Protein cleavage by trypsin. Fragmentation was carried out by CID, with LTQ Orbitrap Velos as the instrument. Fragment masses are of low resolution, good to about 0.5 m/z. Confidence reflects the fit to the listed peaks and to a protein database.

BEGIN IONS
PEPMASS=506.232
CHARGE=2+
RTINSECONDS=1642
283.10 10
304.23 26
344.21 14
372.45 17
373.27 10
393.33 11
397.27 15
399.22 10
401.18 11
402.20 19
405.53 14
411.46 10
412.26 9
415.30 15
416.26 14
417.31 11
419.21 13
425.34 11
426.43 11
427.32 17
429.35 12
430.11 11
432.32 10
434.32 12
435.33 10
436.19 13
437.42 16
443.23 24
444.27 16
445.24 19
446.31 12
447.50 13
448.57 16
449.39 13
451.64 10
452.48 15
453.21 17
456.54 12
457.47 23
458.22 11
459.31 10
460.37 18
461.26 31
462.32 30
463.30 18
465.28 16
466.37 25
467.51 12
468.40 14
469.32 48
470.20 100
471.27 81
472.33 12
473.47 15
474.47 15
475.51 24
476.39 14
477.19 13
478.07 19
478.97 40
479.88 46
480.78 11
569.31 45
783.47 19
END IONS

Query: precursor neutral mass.
Result 1010.449 Da; calc: (m/z − 1.00728) × 2.

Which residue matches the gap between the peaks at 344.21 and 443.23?
The gap comes to 99.02. The residue that fits is valine (V), residue mass 99.07.

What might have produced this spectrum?
IDDVVNT[Phospho]R
Chance of being right: 95%

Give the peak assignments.
ion	m/z
y3	470.20
y4	569.31
y6	783.47
b3	344.21
b4	443.23
b4-H2O	425.34
precursor-H3PO4 2+	457.47

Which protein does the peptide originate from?
T-complex protein 1 subunit delta (CCT4, P50991), residues 532 to 539.

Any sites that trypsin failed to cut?
The peptide contains none.

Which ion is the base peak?
The identity of the m/z 470.20 peak is y3: the last 3 residues (NTR), charge 1+.

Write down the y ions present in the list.
y3, y4 and y6.